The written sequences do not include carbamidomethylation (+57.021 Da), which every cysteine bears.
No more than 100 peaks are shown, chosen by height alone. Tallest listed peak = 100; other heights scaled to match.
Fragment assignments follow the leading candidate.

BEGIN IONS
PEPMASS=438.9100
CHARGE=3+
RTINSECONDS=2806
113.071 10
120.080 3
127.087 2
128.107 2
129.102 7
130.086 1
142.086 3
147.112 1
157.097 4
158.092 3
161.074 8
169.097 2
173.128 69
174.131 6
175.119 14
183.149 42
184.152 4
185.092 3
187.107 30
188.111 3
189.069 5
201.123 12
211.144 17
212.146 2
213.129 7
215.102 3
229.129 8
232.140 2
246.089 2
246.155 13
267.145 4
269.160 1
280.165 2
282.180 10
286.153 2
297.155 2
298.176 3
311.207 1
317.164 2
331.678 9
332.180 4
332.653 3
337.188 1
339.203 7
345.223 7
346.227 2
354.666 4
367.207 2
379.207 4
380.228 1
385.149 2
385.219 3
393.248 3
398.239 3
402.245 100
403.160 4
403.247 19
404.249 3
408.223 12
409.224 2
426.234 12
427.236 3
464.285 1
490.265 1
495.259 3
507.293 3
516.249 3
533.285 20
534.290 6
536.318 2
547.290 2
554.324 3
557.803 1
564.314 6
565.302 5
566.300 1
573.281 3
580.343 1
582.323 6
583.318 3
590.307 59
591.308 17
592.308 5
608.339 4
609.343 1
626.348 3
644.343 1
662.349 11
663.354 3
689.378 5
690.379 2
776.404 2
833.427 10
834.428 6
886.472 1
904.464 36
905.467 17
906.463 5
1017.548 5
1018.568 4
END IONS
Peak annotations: 175.12 = y1+ +R, 246.16 = y2+ +A, 345.22 = y3+ +V, 402.25 = y4+ +G, 533.29 = y5+ +M, 267.15 = y5++, 590.31 = y6+ +G, 689.38 = y7+ +V, 776.40 = y8+ +S, 833.43 = y9+ +G, 904.46 = y10+ +A, 1017.55 = y11+ +I, 557.80 = y12++ +P, 201.12 = b2+ +SL, 298.18 = b3+ +P, 626.35 = b7+, 158.09 = y1-NH3+, 229.13 = y2-NH3+, 385.22 = y4-NH3+, 573.28 = y6-NH3+, 280.17 = b3-H2O+, 393.25 = b4-H2O+, 464.29 = b5-H2O+, 608.34 = b7-H2O+, 173.13 = a2+, 129.10 = internal-VG-CO, 157.10 = internal-VG, 161.07 = internal-GM-CO, 169.10 = internal-SV-H2O, 183.15 = internal-LP-CO, 187.11 = internal-SV, 189.07 = internal-GM, 211.14 = internal-LP, 246.09 = internal-GMG, 282.18 = internal-PIA, 339.20 = internal-PIAG, 426.23 = internal-PIAGS, 174.13 = a2+ M+1, 184.15 = internal-LP-CO M+1, 188.11 = internal-SV M+1, 212.15 = internal-LP M+1, 346.23 = y3+ M+1, 403.25 = y4+ M+1, 404.25 = y4+ M+2, 427.24 = internal-PIAGS M+1, 534.29 = y5+ M+1, 591.31 = y6+ M+1, 592.31 = y6+ M+2, 609.34 = b7-H2O+ M+1, 690.38 = y7+ M+1, 834.43 = y9+ M+1, 905.47 = y10+ M+1, 906.46 = y10+ M+2
Proposed peptides:
* SLPIAGSVGMGVAR: 99%
Elemental formula: C56H99N17O17S
Theoretical neutral mass: 1313.7126 Da
Explained intensity: 80%
Backbone bonds with an ion: 12 of 13
Precursor neutral mass: 1313.708 Da

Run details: Organism: Homo sapiens. Ions fragmented via HCD.